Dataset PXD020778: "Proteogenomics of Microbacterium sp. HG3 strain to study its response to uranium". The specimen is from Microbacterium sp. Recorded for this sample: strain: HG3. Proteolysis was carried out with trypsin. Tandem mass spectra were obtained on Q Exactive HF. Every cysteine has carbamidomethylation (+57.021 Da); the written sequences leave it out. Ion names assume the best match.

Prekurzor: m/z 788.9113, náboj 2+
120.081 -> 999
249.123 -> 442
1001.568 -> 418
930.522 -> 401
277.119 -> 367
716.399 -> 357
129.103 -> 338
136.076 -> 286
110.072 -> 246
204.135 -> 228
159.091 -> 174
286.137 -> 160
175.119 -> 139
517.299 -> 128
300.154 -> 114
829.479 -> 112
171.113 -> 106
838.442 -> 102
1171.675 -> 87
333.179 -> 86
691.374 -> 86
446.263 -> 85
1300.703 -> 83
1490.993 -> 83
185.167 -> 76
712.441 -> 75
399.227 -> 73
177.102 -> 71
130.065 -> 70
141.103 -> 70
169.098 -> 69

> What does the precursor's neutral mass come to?
Using (m/z − 1.00728) × 2, the mass is 1575.808 Da.

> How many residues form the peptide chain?
Number of residues: 15.

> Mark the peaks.
204.14 (y2); 333.18 (y3); 446.26 (y4); 517.30 (y5); 716.40 (y7); 829.48 (y8); 930.52 (y9); 1001.57 (y10); 1171.68 (y12); 1300.70 (y13); 277.12 (b2); 129.10 (y1-H2O); 249.12 (a2); 171.11 (GL internal); 120.08 (Imm-F)

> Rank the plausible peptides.
FEEGLATIAQALEGK
P(correct): 99%
Also possible: none